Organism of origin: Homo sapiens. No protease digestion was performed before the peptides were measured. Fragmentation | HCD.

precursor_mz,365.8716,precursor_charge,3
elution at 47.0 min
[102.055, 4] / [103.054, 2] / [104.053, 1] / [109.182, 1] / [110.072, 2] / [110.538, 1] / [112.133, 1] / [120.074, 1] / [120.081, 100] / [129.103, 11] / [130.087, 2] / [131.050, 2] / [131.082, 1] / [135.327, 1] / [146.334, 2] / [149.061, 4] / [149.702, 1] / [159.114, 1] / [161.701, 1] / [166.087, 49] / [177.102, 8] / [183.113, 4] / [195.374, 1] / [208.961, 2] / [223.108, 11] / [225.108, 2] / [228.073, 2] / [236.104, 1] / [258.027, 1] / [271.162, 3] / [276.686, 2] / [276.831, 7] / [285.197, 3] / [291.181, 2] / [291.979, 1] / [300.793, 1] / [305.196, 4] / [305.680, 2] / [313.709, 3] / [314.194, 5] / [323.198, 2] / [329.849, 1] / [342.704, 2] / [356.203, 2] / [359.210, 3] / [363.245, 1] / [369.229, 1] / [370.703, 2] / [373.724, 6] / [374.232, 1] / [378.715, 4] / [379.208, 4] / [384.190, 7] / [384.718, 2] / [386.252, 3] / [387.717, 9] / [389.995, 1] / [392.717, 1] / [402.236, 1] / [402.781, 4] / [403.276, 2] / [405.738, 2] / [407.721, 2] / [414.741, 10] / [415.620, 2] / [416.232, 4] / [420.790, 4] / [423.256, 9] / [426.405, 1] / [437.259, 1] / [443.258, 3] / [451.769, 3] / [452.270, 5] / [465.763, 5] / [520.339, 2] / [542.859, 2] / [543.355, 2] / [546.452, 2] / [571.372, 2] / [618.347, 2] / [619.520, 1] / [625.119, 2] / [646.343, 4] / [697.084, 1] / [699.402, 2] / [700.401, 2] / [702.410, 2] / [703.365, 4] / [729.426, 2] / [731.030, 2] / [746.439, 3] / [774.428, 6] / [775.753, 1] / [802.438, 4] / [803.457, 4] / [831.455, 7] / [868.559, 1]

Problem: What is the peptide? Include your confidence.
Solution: KTRKMEVGF
Posterior probability: 95%
Competing matches: nothing close

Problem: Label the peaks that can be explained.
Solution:
* 120.081 = imm(F)
* 166.087 = y1
* 223.108 = y2
* 387.717 = b6^2
* 774.428 = b6
* 465.763 = b8^2
* 314.194 = b5-18^2
* 378.715 = b6-18^2
* 379.208 = b6-17^2
* 102.055 = imm(E)
* 386.252 = b3
* 746.439 = a6
* 323.198 = b5^2
* 104.053 = imm(M)
* 437.259 = b7^2
* 369.229 = b3-17

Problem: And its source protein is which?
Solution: Trinucleotide repeat-containing gene 18 protein (TNRC18, O15417), residues 1701 to 1709.

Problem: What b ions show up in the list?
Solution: b3, b5, b6, b7 and b8.

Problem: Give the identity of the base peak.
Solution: The identity of the m/z 120.081 peak is imm(F): the immonium ion of phenylalanine.

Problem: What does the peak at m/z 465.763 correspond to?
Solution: The identity of the m/z 465.763 peak is b8^2: the first 8 residues (KTRKMEVG), charge 2+.